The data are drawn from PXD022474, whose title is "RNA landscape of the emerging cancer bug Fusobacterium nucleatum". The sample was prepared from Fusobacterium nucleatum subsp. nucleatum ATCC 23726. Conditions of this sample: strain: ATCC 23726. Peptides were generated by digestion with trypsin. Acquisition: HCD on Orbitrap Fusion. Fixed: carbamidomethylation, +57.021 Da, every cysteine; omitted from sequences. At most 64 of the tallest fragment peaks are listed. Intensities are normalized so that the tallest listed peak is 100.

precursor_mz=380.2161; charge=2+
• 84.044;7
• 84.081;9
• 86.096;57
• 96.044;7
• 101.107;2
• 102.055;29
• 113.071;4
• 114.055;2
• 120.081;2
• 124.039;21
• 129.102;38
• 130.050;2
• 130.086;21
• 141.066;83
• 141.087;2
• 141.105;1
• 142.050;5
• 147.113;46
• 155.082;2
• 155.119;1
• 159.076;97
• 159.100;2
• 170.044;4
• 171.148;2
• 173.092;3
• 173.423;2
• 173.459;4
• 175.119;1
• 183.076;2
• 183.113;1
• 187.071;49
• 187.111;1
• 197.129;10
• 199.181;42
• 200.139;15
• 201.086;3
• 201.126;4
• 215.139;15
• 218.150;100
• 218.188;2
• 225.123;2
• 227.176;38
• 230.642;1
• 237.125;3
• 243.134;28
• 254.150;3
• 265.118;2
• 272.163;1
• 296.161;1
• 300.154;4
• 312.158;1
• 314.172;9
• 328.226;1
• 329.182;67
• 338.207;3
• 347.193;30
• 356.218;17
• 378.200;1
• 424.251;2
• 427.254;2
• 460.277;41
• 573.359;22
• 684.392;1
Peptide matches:
1. GELLEAK (prob. 0.95)
Monoisotopic mass: 758.4174 Da
Error: +0.3 ppm
Explained intensity: 82%
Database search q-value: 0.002
Annotation:
mz,ion
218.15,y_2+
159.08,a_2+
329.18,y_3-H2O+
86.10,Imm-L/I
187.07,b_2+
147.11,y_1+
199.18,LL-CO internal
460.28,y_4+
129.10,y_1-H2O+
227.18,LL internal
347.19,y_3+
102.06,Imm-E
243.13,EL internal
573.36,y_5+
130.09,y_1-NH3+
356.22,ELL internal
215.14,EL-CO internal
200.14,y_2-H2O+
84.08,Imm-K-NH3
314.17,LEA internal
84.04,Imm-E-H2O
201.13,y_2-NH3+
300.15,b_3+
338.21,ELL-H2O internal
173.09,EA-CO internal
201.09,EA internal
427.25,LLEA internal
183.08,EA-H2O internal
101.11,Imm-K
225.12,EL-H2O internal
230.64,y_4++
684.39,y_6-H2O+
272.16,a_3+
296.16,LEA-H2O internal